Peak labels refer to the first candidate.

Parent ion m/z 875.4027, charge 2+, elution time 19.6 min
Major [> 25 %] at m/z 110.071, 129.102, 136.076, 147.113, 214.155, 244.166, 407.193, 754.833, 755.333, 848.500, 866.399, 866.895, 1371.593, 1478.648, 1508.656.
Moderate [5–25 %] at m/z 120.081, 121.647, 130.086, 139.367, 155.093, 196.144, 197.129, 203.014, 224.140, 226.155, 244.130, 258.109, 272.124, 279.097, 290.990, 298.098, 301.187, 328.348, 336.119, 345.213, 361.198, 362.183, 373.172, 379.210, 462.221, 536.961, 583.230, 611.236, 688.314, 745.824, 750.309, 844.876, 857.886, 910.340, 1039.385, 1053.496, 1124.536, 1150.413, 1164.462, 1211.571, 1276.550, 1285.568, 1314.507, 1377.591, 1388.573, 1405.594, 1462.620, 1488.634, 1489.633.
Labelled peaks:
110.071	imm(H)
129.102	y1-H2O
130.086	y1-NH3
147.113	y1
214.155	a2
224.140	b2-H2O
226.155	y2-H2O
244.166	y2
298.098	int. HC(+57.02)
345.213	y3
361.198	b3-H2O
362.183	b3-NH3
379.210	b3
745.824	y14-H2O^2
754.833	y14^2
755.333	y14^2 iso1
866.399	precursor-H2O^2
866.895	precursor-NH3^2
1053.496	y10
1124.536	y11
1211.571	y12
1371.593	y13
1377.591	a13
1388.573	b13-NH3
1405.594	b13
1488.634	b14-H2O
1489.633	b14-H2O iso1
1508.656	y14
Peptide call: QIHC(+57.02)SAGGVWSAETPK with a sodium ion in place of a proton (+21.982 Da) (unlocalised), probability 90%

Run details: Proteins were subjected to digestion with trypsin. Measurements were performed with Q Exactive as the instrument.